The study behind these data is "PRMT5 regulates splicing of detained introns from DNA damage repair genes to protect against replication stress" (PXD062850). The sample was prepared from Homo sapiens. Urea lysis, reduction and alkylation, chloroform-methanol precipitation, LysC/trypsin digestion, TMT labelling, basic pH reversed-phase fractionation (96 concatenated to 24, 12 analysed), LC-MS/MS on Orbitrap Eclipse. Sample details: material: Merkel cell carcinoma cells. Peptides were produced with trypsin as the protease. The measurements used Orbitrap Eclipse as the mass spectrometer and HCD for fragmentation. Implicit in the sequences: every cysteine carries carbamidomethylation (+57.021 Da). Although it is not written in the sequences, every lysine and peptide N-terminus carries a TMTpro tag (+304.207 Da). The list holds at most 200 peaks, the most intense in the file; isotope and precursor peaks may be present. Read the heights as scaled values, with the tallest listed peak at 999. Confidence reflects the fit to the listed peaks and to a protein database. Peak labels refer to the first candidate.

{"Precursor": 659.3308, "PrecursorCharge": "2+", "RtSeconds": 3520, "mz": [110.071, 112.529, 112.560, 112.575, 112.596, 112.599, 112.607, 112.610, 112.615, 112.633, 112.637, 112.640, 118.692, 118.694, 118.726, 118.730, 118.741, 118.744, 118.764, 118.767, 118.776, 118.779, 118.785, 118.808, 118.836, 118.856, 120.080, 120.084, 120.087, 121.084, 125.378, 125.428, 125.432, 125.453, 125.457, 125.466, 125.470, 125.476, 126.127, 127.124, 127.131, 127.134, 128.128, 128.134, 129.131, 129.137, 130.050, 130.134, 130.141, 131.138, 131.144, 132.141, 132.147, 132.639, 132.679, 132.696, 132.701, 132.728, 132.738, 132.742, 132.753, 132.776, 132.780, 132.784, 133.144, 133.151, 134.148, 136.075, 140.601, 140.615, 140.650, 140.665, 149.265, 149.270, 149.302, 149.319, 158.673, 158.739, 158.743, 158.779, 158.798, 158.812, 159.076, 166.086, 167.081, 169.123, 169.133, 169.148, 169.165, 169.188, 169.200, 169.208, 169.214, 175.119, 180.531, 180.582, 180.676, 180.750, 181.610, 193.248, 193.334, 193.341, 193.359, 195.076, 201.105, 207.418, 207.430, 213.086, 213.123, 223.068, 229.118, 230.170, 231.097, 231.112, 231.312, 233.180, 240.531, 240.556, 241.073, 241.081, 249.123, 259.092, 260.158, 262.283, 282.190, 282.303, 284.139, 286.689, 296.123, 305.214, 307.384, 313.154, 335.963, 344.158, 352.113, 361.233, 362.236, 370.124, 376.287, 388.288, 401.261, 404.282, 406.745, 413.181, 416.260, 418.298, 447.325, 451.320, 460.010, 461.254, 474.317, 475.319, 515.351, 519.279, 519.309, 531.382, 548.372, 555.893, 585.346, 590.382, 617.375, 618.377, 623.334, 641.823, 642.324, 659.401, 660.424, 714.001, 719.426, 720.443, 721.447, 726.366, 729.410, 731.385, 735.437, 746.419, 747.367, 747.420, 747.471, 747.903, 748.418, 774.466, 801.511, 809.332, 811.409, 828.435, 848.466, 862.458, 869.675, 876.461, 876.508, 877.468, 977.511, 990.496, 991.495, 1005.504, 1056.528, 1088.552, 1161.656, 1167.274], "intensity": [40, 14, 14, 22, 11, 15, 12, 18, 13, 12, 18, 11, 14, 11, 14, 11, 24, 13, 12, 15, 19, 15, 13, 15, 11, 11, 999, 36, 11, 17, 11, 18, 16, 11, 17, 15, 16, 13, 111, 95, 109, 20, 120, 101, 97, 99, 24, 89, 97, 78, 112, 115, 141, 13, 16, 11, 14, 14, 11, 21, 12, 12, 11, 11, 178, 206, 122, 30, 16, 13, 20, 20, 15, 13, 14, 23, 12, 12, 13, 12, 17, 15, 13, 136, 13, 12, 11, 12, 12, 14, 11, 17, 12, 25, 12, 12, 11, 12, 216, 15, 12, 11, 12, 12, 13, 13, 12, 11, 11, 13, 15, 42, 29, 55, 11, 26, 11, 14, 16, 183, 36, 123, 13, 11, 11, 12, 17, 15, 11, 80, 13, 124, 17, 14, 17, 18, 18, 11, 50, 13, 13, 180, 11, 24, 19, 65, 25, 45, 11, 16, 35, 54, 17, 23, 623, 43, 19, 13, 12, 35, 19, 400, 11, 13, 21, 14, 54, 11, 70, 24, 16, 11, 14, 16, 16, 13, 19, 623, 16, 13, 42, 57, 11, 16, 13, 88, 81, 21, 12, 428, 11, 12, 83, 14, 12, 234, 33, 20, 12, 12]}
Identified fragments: 166.086: y1, 313.154: y2, 404.282: b1, 519.309: b2, 618.377: b3, 747.420: b4, 876.461: b5, 1005.504: b6, 729.410: b4-H2O, 376.287: a1, 590.382: a3, 719.426: a4, 848.466: a5, 977.511: a6, 229.118: int(VE), 231.097: int(EE-CO), 241.081: int(EE-H2O), 259.092: int(EE), 120.080: immonium F, 305.214: tag ion, 126.127: reporter ion, 127.124: reporter ion, 127.131: reporter ion, 127.134: reporter ion, 128.128: reporter ion, 128.134: reporter ion, 129.131: reporter ion, 129.137: reporter ion, 130.134: reporter ion, 130.141: reporter ion, 131.138: reporter ion, 131.144: reporter ion, 132.141: reporter ion, 132.147: reporter ion, 133.144: reporter ion, 133.151: reporter ion, 134.148: reporter ion, 121.084: immonium F+i, 748.418: b4+i, 877.468: b5+i
Hits:
  VDVEEEFF - high
Theoretical neutral mass: 1316.6461 Da
Matched intensity: 68%
Bonds covered: 7 of 7
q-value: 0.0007
From protein: Proliferation marker protein Ki-67 (MKI67, P46013)
Protein positions: 1518-1525
Taxon: Homo sapiens
Specificity: one end was not made by the enzyme
Residues whose order the peaks leave open: none